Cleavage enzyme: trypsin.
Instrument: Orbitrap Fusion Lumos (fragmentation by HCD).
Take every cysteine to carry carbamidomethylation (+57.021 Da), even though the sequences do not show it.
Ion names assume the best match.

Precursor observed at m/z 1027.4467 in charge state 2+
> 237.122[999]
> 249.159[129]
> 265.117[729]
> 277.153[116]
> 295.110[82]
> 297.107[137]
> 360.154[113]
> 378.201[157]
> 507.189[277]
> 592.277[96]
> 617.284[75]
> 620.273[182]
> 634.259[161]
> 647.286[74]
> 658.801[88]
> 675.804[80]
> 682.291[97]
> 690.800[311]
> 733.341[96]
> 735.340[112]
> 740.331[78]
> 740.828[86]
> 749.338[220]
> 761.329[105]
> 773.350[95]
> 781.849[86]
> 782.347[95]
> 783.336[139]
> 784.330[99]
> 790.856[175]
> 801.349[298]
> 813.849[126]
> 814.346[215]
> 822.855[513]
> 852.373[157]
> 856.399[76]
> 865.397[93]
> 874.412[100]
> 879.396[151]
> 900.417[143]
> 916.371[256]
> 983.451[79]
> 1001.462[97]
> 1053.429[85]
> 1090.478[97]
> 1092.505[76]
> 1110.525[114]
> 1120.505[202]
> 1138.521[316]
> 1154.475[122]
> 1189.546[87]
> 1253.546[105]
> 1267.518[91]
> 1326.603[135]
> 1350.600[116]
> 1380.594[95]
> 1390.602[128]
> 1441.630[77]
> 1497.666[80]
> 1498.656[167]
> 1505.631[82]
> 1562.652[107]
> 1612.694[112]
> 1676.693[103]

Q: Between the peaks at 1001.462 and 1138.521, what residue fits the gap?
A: The step is 137.059; histidine (H) has residue mass 137.059 and matches it.

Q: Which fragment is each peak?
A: {"y2": 297.107, "y7": 916.371, "y8": 1053.429, "y9": 1154.475, "y10": 1253.546, "y11": 1390.602, "y12": 1505.631, "y13": 1562.652, "y14": 1676.693, "b2": 265.117, "b3": 378.201, "b7": 801.349, "b8": 900.417, "b9": 1001.462, "b10": 1138.521, "b12": 1350.600, "b12++": 675.804, "b13": 1497.666, "b13++": 749.338, "b14++": 822.855, "b15++": 879.396, "y7-CH4SO": 852.373, "y9-CH4SO": 1090.478, "y10-CH4SO": 1189.546, "y11-CH4SO": 1326.603, "y12-CH4SO": 1441.630, "y13-CH4SO": 1498.656, "y14-CH4SO": 1612.694, "b7-H2O": 783.336, "b7-NH3": 784.330, "b9-H2O": 983.451, "b10-H2O": 1120.505, "b13-H2O++": 740.331, "b13-NH3++": 740.828, "b14-H2O++": 813.849, "b14-NH3++": 814.346, "a2": 237.122, "a7": 773.350, "a10": 1110.525, "int. YL-CO": 249.159, "int. YL": 277.153, "int. FM(+15.99)": 295.110, "int. PDF": 360.154, "int. PDFM(+15.99)": 507.189, "int. PDFM(+15.99)L": 620.273}

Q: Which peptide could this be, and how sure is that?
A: TYLNGDHVTHPDFM(+15.99)LYD - almost certain, 99%

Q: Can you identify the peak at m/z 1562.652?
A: The annotation at m/z 1562.652 is y13, which stands for the last 13 residues (GDHVTHPDFMLYD), charge 1+.

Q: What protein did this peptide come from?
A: Glutathione S-transferase class-mu 26 kDa isozyme (P08515, Schistosoma japonicum), residues 141 to 157.

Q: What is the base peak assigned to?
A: m/z: 237.122 | Ion: a2 | Description: the first 2 residues (TY), charge 1+, minus CO